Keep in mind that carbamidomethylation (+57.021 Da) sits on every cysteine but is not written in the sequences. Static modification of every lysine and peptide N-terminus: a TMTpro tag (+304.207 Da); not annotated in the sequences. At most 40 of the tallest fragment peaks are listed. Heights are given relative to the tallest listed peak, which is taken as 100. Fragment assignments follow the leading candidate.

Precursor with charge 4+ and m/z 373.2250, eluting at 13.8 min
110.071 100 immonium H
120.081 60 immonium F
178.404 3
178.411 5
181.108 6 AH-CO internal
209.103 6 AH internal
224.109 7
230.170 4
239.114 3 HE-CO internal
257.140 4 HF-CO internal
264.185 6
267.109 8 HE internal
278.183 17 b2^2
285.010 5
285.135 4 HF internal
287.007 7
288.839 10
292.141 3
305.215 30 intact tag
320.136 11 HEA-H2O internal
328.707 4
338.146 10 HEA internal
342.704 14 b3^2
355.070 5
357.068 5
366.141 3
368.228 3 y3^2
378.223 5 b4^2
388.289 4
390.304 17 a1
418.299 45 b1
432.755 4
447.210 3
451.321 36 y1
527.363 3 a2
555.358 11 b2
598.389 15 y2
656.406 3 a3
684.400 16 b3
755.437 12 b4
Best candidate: LHEAHFK (high, 99%)
Mods: only the fixed ones
Calculated monoisotopic mass: 1488.8698 Da
Precursor mass error: +0.7 ppm
Share of listed intensity explained: 85%
Bonds covered: 6 of 6
From protein: Nucleolar and spindle-associated protein 1 (NUSAP1, Q9BXS6)
Protein's organism: Homo sapiens
Neutral mass: 1488.871 Da
Order not shown by the fragments: none

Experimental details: The specimen is from Homo sapiens. The study asks whether O-acetyl-ADP-ribose, a byproduct of sirtuin deacetylation, and related metabolites bind proteins. HCT116 cell lysates were treated with water or each metabolite, heated over a temperature gradient, and the soluble proteome was quantified in one TMTpro multiplex using a proteome integral solubility (PISA) assay. The runs are basic reversed-phase fractions of that single multiplex. Conditions of this sample: strain: HCT116; material: cell lysate; extract: soluble fraction after 48-58 °C heat gradient; multiplexed treatments: water control, O-acetyl-ADP-ribose, ADP-ribose, nicotinamide, NAD, AMP (1 mM each). The proteins had been digested by trypsin. Run on Orbitrap Fusion Lumos, fragmented with HCD.